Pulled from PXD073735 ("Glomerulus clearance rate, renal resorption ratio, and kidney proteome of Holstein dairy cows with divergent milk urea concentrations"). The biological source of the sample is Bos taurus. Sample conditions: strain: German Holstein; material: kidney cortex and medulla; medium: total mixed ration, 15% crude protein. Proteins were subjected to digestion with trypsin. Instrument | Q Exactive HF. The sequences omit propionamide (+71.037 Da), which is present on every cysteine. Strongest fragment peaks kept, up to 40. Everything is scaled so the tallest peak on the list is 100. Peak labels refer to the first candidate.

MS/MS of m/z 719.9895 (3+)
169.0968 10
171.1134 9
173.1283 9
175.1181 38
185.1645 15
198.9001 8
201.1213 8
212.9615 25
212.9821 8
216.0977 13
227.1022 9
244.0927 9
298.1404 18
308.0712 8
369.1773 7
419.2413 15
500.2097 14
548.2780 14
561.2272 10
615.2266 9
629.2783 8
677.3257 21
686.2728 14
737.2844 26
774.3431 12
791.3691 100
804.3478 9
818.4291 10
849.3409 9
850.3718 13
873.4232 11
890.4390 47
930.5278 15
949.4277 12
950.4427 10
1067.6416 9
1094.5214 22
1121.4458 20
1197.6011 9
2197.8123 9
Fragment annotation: 175.1181: y1 +R, 419.2413: y3 +MI, 548.2780: y4 +E, 677.3257: y5 +E, 791.3691: y6 +N, 890.4390: y7 +V, 1094.5214: y9 +GF, 169.0968: b2 +AP, 298.1404: b3 +E, 369.1773: b4 +A, 686.2728: b6 +W[+15.9949]D, 849.3409: b7 +Y, 1121.4458: b10 +SQG, 774.3431: y6-NH3, 873.4232: y7-NH3, 216.0977: SQ internal, 227.1022: PE internal, 244.0927: NE internal, 500.2097: PEAW[+15.9949] internal
Best hit: APEAW[+15.9949]DYSQGFVNEEMIR, more likely than not, 75%; else other, less likely, 25%
Observed mass: 2156.947 Da